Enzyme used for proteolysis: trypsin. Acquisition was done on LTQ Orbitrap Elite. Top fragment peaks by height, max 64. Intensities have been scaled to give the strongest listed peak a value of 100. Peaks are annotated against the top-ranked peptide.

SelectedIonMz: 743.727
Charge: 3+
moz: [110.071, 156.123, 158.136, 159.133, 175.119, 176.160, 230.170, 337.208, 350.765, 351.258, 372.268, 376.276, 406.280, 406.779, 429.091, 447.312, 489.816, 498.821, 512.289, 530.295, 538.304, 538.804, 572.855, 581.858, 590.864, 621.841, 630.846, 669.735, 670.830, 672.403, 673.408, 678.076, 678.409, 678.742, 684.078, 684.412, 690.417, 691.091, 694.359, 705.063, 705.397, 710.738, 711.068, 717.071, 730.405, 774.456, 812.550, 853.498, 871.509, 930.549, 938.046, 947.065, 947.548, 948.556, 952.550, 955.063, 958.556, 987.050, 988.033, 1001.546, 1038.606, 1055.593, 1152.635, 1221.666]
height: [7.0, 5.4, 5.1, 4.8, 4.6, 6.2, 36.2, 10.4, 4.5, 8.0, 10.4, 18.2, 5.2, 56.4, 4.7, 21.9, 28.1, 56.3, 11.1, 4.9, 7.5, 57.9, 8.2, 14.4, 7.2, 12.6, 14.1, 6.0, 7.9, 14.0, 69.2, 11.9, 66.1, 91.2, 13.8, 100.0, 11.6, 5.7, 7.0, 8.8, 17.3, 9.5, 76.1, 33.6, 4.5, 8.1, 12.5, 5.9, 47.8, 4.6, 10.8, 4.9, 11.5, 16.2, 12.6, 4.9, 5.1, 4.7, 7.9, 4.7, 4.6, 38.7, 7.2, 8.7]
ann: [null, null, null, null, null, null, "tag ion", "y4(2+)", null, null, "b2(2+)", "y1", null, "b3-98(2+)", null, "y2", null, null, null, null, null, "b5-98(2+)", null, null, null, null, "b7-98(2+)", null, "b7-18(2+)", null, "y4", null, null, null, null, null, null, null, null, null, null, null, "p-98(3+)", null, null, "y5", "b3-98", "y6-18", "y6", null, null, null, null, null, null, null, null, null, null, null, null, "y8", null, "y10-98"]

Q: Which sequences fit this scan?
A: (+229.16)-K(+229.16)RS(+79.97)PS(+79.97)PSPTPEAK(+229.16)
Conf.: 0.98
Not ruled out: none

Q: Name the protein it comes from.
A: SWI/SNF related, matrix associated, actin dependent regulator of chromatin, subfamily c, member 2 (Smarcc2, D4A510), residues 300 to 312 (other genes whose proteins hold it: 1).

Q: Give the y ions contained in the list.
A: y1, y2, y4, y5, y6 and y8.

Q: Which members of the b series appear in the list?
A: b2.

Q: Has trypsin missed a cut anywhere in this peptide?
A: 2 left uncut: after K1 and R2.